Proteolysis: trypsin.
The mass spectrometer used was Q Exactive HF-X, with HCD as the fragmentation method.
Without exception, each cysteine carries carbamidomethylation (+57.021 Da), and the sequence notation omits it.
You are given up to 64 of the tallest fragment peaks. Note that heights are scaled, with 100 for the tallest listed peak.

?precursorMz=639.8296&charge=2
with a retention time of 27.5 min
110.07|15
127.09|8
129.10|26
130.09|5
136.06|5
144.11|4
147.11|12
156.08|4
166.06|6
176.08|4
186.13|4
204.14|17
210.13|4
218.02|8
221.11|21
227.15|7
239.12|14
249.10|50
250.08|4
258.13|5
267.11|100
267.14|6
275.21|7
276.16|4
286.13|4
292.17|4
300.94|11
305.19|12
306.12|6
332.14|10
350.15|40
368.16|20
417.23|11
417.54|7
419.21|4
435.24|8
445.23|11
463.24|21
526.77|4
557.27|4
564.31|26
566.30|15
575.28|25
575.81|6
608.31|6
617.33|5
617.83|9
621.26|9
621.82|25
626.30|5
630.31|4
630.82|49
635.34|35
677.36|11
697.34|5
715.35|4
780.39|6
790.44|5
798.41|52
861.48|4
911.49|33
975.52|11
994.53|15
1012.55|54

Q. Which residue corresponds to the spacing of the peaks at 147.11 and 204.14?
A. gap=57.03; residue=glycine (G); residue mass=57.02

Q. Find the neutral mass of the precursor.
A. 1277.645 Da, obtained as 2 × (m/z − 1.00728).

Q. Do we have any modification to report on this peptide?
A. No, there is none to report.

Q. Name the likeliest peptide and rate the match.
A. EHTLYATGTTGK
Estimated confidence: 99%

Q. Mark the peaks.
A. [(110.07, "immonium H"), (129.10, "y1-H2O"), (130.09, "y1-NH3"), (147.11, "y1"), (186.13, "y2-H2O"), (204.14, "y2"), (239.12, "a2"), (249.10, "b2-H2O"), (267.11, "b2"), (305.19, "y3"), (350.15, "b3-H2O"), (368.16, "b3"), (564.31, "y6"), (566.30, "y11-H2O²⁺"), (617.33, "y7-H2O"), (626.30, "b5-H2O"), (630.82, "p-H2O²⁺"), (635.34, "y7"), (697.34, "b6-H2O"), (715.35, "b6"), (780.39, "y8-H2O"), (798.41, "y8"), (911.49, "y9"), (994.53, "y10-H2O"), (1012.55, "y10")]